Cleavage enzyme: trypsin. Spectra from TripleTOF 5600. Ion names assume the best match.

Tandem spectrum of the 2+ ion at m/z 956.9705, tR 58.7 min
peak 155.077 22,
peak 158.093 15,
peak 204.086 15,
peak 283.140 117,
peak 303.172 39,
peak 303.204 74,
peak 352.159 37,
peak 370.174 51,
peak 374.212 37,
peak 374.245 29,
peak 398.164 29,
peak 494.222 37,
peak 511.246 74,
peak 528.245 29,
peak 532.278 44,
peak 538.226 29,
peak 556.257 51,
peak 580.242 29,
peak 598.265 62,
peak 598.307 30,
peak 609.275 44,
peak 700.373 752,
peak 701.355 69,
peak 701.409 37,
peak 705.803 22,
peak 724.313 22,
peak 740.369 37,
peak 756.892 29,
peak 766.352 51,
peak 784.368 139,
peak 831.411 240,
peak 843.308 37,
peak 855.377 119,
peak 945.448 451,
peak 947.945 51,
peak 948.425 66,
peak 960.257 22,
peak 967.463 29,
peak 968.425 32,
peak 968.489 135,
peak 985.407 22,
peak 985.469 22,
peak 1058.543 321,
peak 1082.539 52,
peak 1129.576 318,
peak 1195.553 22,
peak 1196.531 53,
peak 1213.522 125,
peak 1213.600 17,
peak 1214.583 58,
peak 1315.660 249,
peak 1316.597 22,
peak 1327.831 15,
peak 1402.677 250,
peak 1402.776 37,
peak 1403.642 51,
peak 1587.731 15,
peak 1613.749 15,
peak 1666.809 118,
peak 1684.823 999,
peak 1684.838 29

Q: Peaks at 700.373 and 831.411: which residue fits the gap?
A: Observed 131.038, residue mass 131.040, matched to methionine (M).

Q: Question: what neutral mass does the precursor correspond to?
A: 1911.926 Da, the result of (m/z minus 1.00728) times 2.

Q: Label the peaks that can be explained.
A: 158.09 is y1-17, 283.14 is int PGQ, 303.17 is y3, 370.17 is int PGQS, 374.21 is y4, 398.16 is int DPGQ, 494.22 is b5-17, 511.25 is b5, 532.28 is y6, 700.37 is y8, 766.35 is b7-18, 784.37 is b7, 831.41 is y9, 945.45 is y10, 968.49 is b9, 1058.54 is y11, 1082.54 is b10, 1129.58 is y12, 1195.55 is b11-18, 1196.53 is b11-17, 1315.66 is y13, 1402.68 is y14, 1666.81 is y17-18, 1684.82 is y17

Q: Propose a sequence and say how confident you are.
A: LDPGQSWALNMPAGTAGAR (99%)

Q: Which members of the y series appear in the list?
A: y3, y4, y6, y8, y9, y10, y11, y12, y13, y14 and y17.